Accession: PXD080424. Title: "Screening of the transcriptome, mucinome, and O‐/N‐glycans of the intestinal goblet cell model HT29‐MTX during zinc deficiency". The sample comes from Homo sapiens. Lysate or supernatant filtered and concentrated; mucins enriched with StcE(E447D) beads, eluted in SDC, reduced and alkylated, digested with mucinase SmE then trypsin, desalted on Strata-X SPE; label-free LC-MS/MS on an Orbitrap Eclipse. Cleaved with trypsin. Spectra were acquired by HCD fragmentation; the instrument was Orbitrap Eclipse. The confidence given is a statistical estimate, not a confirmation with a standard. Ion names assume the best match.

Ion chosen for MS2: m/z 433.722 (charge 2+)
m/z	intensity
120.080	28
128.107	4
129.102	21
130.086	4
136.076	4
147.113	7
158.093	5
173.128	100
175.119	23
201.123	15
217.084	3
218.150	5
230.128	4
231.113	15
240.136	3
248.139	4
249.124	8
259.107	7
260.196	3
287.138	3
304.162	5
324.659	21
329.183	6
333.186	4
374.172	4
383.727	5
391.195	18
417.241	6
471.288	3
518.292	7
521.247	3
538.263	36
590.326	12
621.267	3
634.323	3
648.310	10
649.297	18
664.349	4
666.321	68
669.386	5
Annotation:
mz,ion
175.119,y1 +R
304.162,y2 +E
391.195,y3 +S
538.263,y4 +F
666.321,y5 +Q
201.123,b2 +SI
329.183,b3 +Q
158.093,y1-NH3
287.138,y2-NH3
374.172,y3-NH3
648.310,y5-H2O
649.297,y5-NH3
324.659,y5-H2O^2+
173.128,a2
217.084,internal SE
120.080,Imm-F
Proposed sequence: SIQFSER
How sure: 99%
Alternatives: none close
Modifications: none
Elemental formula: C37H59N11O13
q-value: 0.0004
Organism: Homo sapiens
Measured neutral mass: 865.429 Da
Residues the ladder does not order: S1-I2